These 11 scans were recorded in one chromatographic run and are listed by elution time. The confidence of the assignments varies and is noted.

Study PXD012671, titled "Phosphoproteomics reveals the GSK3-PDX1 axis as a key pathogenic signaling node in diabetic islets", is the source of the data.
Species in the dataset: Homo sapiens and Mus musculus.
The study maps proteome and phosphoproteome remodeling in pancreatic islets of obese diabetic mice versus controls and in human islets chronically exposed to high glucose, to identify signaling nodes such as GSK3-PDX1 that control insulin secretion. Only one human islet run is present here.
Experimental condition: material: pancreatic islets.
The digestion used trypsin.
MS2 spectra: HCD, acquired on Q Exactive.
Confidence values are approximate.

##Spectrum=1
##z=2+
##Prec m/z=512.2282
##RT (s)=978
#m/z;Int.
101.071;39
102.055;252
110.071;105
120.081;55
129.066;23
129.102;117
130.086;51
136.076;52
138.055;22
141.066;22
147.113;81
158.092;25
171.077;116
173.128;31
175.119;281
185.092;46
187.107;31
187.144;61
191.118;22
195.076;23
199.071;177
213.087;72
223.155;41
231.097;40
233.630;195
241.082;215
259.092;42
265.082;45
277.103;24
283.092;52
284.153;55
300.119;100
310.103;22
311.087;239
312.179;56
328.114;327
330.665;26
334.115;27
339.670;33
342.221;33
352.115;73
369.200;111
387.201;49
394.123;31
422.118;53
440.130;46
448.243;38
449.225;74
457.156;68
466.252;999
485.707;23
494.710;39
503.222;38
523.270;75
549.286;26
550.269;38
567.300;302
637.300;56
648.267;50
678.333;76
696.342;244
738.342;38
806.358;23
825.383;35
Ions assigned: {"102.055": "imm(E)", "110.071": "imm(H)", "158.092": "y1-NH3", "171.077": "a2", "175.119": "y1", "199.071": "b2", "213.087": "int. Q(-nh3)E-CO", "231.097": "int. ET", "233.630": "y4++", "241.082": "int. Q(-nh3)E", "259.092": "int. EE", "284.153": "y5++", "300.119": "a3", "310.103": "b3-H2O", "311.087": "b3-NH3", "312.179": "y2", "328.114": "b3", "339.670": "y6-H2O++", "369.200": "y3", "440.130": "b4-NH3", "448.243": "y4-H2O", "449.225": "y4-NH3", "457.156": "b4", "466.252": "y4", "503.222": "precursor-H2O++", "549.286": "y5-H2O", "550.269": "y5-NH3", "567.300": "y5", "678.333": "y6-H2O", "696.342": "y6", "825.383": "y7"}
Best candidate: SQ(-nh3)EETPGHR, 0.75

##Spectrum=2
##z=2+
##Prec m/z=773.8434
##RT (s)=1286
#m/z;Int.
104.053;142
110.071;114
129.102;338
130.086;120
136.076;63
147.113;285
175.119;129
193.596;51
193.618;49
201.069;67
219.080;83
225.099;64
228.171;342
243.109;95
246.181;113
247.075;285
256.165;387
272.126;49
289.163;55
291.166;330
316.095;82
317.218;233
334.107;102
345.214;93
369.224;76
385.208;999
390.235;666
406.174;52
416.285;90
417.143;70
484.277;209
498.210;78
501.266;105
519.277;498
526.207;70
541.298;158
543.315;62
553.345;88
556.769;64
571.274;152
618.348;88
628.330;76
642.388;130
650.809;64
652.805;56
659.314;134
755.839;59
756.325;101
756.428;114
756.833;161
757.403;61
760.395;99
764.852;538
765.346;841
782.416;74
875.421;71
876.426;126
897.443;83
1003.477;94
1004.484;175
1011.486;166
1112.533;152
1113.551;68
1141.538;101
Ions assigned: {"110.071": "imm(H)", "136.076": "imm(Y)", "175.119": "y1", "225.099": "b2-H2O", "243.109": "b2", "256.165": "int. AAI", "272.126": "int. EAA", "289.163": "y2", "385.208": "int. EAAI", "406.174": "b3", "526.207": "b4-NH3", "571.274": "y10++", "652.805": "y11++", "760.395": "y7", "764.852": "precursor-H2O++", "765.346": "precursor-NH3++", "875.421": "y8", "1004.484": "y9", "1141.538": "y10"}
Best candidate: QNYHQ(deam)DSEAAINR, 0.70

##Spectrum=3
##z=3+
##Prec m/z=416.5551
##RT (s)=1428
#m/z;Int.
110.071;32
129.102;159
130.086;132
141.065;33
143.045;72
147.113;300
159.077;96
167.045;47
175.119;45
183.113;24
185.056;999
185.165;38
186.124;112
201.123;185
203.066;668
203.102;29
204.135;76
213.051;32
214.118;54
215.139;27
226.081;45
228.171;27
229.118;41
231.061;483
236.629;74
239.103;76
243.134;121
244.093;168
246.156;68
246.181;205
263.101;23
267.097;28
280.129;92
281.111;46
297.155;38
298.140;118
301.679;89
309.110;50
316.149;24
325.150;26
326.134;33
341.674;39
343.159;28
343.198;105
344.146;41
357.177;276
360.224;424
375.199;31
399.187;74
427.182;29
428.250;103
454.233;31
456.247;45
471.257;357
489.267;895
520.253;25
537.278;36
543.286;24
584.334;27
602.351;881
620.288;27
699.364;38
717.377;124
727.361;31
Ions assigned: {"110.071": "imm(H)", "175.119": "y1", "236.629": "y4++", "246.156": "y2", "375.199": "y3", "520.253": "b5-NH3", "537.278": "b5", "543.286": "y5"}
Best candidate: QTHVAPAAPEAR, 0.55

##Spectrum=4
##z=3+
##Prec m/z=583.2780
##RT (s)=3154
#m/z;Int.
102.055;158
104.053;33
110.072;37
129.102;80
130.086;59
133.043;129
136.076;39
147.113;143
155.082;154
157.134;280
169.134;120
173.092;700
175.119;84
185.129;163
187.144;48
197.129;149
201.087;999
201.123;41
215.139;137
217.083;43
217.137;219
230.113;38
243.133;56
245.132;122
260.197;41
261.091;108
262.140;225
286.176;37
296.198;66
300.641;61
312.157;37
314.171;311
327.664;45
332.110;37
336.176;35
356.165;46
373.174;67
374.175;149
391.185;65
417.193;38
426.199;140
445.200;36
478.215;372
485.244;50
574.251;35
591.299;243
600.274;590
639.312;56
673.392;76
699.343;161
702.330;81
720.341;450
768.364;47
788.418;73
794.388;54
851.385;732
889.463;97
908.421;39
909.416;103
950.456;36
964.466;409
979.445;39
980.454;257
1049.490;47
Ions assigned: {"129.102": "y1-H2O", "130.086": "y1-NH3", "133.043": "imm(C(cam))", "147.113": "y1", "187.144": "y3++", "260.197": "y2", "300.641": "b5++", "485.244": "b4", "600.274": "b5", "673.392": "y6", "699.343": "b6", "788.418": "y7", "889.463": "y8", "1049.490": "y9"}
Best candidate: DRVNDVC(cam)TN(deam)GQDLIK, 0.90
Modified residues: carbamidomethylation on C7 and deamidation on N9; Mass error: -4.9 ppm; Matched intensity: 17%

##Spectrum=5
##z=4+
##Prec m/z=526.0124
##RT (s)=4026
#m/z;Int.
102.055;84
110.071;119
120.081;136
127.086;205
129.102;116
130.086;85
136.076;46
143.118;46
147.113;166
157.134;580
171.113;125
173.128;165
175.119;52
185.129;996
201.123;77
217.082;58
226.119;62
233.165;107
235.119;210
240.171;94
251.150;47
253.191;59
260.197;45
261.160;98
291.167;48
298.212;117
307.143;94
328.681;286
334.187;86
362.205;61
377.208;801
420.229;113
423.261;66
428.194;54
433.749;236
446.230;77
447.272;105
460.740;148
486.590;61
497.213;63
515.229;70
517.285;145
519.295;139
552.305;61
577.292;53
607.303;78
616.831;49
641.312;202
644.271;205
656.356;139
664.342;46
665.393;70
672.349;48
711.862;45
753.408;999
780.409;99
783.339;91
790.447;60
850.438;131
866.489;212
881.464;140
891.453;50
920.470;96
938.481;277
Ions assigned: {"102.055": "imm(E)", "110.071": "imm(H)", "175.119": "y1", "428.194": "b4-H2O", "446.230": "y8++", "460.740": "y17++++", "486.590": "y13+++", "497.213": "b5-H2O", "515.229": "b5", "552.305": "y10++", "616.831": "y11++", "641.312": "y6", "644.271": "b6", "672.349": "y12-NH3++", "891.453": "y8", "920.470": "y17++"}
Best candidate: M(ox)NLAS(-h2o)EPQEVLHIGSAHNR, 0.25; alternatively M(ox)NLASE(-h2o)PQEVLHIGSAHNR, 0.10
The site of the modification is ambiguous.

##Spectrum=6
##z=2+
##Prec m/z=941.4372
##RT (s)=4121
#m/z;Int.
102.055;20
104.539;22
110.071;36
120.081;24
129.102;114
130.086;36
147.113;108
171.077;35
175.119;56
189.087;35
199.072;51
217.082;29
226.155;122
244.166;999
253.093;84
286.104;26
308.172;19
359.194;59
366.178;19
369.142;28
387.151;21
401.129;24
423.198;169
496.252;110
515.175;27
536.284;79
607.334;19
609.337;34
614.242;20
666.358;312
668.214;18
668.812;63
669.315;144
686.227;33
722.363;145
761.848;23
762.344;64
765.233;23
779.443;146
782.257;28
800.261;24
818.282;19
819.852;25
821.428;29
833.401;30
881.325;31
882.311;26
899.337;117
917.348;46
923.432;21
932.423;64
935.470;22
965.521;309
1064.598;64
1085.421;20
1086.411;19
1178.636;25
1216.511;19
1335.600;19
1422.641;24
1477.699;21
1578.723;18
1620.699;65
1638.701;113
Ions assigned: {"102.055": "a1", "110.071": "imm(H)", "129.102": "y1-H2O", "130.086": "y1-NH3", "147.113": "y1", "189.087": "a2", "199.072": "b2-H2O", "217.082": "b2", "226.155": "y2-H2O", "244.166": "y2", "253.093": "int. HD", "286.104": "b3-H2O", "308.172": "int. GLH", "359.194": "y3", "366.178": "int. LHD", "387.151": "b4-H2O", "401.129": "int. STD(-h2o)D", "423.198": "int. GLHD", "496.252": "y4", "609.337": "y5", "666.358": "y6", "686.227": "b7-H2O", "762.344": "b14++", "779.443": "y7", "800.261": "b8-H2O", "818.282": "b8", "819.852": "b15++", "833.401": "y15++", "899.337": "b9-H2O", "917.348": "b9", "932.423": "precursor-H2O++", "965.521": "y8", "1064.598": "y9", "1085.421": "b10-H2O", "1086.411": "b10-NH3", "1178.636": "y10", "1216.511": "b11", "1477.699": "y13", "1620.699": "b15-H2O", "1638.701": "b15"}
Best candidate: ESSTD(-h2o)DSNVWIGLHDPK, 0.25; alternatively ESSTDD(-h2o)SNVWIGLHDPK, 0.20; alternatively ESST(-h2o)DDSNVWIGLHDPK, 0.20; alternatively ESS(-h2o)TDDSNVWIGLHDPK, 0.15
The site of the modification is ambiguous.
Organism: Homo sapiens

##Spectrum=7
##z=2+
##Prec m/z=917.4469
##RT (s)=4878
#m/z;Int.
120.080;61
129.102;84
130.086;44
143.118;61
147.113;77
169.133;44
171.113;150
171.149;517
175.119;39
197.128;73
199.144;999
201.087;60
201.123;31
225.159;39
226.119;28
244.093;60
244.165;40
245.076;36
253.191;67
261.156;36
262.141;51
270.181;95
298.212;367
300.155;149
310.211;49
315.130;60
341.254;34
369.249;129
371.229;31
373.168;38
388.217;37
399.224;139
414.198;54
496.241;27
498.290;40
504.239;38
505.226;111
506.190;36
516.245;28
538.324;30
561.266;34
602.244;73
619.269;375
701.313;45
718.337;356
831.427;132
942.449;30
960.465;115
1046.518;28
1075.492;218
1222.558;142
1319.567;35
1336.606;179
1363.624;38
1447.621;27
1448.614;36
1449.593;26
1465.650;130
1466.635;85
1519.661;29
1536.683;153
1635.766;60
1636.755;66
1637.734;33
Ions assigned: {"120.080": "imm(F)", "129.102": "y1-H2O", "130.086": "y1-NH3", "143.118": "int. VA-CO", "147.113": "y1", "171.113": "int. VA", "171.149": "a2", "199.144": "b2", "201.087": "int. AE", "244.093": "int. EN", "245.076": "int. DE", "262.141": "y2", "270.181": "int. VVA", "298.212": "b3", "300.155": "int. VAE", "315.130": "int. AEN", "341.254": "a4", "369.249": "b4", "373.168": "y3-H2O", "399.224": "int. VVAE", "414.198": "int. VAEN", "498.290": "b5", "505.226": "y4", "506.190": "int. ENFD", "602.244": "y5-NH3", "619.269": "y5", "701.313": "y6-NH3", "718.337": "y6", "831.427": "y7", "942.449": "y8-H2O", "960.465": "y8", "1075.492": "y9", "1222.558": "y10", "1319.567": "y11-NH3", "1336.606": "y11", "1448.614": "y12-NH3", "1465.650": "y12", "1519.661": "y13-NH3", "1536.683": "y13", "1635.766": "y14", "1636.755": "y14 isotope"}
Best candidate: VVVAENFDEIVNNEN(deam)K, 0.80; alternatively VVVAENFDEIVNN(deam)ENK, 0.15
The site of the modification is ambiguous.
Organism: Homo sapiens

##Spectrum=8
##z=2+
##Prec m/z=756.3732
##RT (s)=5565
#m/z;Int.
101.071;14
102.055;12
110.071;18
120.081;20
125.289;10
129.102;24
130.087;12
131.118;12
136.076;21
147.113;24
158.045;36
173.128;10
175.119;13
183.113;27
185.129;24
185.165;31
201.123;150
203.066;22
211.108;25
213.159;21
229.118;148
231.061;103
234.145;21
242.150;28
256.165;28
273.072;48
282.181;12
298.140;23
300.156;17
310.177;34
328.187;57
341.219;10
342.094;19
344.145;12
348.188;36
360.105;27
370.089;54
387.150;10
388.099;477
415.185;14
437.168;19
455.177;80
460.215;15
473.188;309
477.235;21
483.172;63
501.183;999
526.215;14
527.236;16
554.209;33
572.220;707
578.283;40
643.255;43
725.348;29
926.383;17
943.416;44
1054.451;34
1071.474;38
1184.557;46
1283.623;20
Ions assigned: {"101.071": "imm(Q)", "102.055": "a1", "120.081": "imm(F)", "129.102": "y1-H2O", "130.087": "y1-NH3", "147.113": "y1", "201.123": "a2", "211.108": "b2-H2O", "229.118": "b2", "234.145": "y2", "310.177": "b3-H2O", "328.187": "b3", "348.188": "y3", "477.235": "y4", "527.236": "y8-H2O++", "578.283": "y5", "725.348": "y6", "926.383": "y7-NH3", "943.416": "y7", "1054.451": "y8-NH3", "1071.474": "y8", "1184.557": "y9", "1283.623": "y10"}
Best candidate: EVVLQW(diox)FTENSK, 0.90
Modified residues: dioxidation on W6; Mass error: +1.0 ppm; Matched intensity: 21%; Organism: Homo sapiens

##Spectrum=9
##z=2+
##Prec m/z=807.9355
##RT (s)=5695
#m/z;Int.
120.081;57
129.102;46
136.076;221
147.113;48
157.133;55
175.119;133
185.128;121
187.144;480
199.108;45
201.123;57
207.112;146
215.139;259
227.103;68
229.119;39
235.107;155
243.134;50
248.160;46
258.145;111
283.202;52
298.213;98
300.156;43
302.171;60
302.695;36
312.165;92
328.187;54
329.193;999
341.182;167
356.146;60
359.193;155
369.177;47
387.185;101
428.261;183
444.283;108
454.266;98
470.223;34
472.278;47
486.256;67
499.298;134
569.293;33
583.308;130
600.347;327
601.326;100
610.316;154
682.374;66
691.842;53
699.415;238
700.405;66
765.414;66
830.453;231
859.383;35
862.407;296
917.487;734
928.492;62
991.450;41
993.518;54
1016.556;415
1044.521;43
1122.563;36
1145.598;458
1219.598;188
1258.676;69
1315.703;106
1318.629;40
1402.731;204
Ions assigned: nothing assigned
Best candidate: no reliable match

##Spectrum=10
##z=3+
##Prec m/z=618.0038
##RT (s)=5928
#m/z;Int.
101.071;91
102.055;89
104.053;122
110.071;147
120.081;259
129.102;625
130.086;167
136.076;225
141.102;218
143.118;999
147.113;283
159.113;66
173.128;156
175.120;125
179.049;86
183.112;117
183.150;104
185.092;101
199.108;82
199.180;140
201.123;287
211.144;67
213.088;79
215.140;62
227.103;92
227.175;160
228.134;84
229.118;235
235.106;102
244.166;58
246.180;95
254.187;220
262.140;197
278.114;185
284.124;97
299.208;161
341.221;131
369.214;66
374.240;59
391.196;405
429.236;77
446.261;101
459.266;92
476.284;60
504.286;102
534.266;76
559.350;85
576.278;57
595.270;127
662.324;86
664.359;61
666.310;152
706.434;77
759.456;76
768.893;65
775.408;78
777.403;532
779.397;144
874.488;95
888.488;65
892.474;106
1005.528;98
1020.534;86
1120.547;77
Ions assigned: {"101.071": "imm(Q)", "102.055": "imm(E)", "110.071": "imm(H)", "120.081": "imm(F)", "129.102": "y1-H2O", "130.086": "y1-NH3", "141.102": "b2-H2O++", "143.118": "a1", "147.113": "y1", "262.140": "y2", "284.124": "int. PEG", "299.208": "b2", "534.266": "int. PEGLH", "595.270": "y5", "662.324": "int. PEGLHQ", "664.359": "y12++", "666.310": "y6", "768.893": "y14-NH3++", "777.403": "y14++", "779.397": "y7", "892.474": "y8", "1020.534": "y9"}
Best candidate: (cam)-LKPEGLHQLLAGFEDK, 0.70

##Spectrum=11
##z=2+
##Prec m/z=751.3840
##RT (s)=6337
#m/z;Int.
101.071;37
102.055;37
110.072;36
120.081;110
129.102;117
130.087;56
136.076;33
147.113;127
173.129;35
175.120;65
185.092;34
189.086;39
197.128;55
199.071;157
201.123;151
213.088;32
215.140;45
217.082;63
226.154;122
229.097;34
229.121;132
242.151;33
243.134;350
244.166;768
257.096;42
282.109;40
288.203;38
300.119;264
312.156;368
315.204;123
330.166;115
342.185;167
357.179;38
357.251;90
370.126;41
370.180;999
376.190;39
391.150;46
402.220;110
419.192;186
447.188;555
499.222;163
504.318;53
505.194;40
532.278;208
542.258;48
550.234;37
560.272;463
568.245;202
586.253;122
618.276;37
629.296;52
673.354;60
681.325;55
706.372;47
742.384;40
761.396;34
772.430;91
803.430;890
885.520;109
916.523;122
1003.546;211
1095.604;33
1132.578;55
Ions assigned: {"102.055": "imm(E)", "120.081": "imm(F)", "129.102": "y1-H2O", "130.087": "y1-NH3", "147.113": "y1", "173.129": "int. SL-CO", "185.092": "int. PS", "189.086": "int. ES-CO", "199.071": "int. ES-H2O", "201.123": "int. SL", "215.140": "int. LE-CO", "217.082": "int. ES", "226.154": "y2-H2O", "243.134": "int. LE", "244.166": "y2", "257.096": "b2", "282.109": "int. PSD-H2O", "300.119": "int. PSD", "312.156": "int. LES-H2O", "330.166": "int. LES", "342.185": "a3", "357.251": "y3", "370.180": "b3", "376.190": "int. DFI", "402.220": "y7++", "447.188": "int. PSDF", "499.222": "b4", "504.318": "y4", "560.272": "int. PSDFI", "568.245": "b5-H2O", "586.253": "b5", "681.325": "b6-H2O", "706.372": "y6", "742.384": "precursor-H2O++", "803.430": "y7", "916.523": "y8", "1003.546": "y9", "1132.578": "y10"}
Best candidate: C(pyrocam)LLESLPSDFIPK, 0.75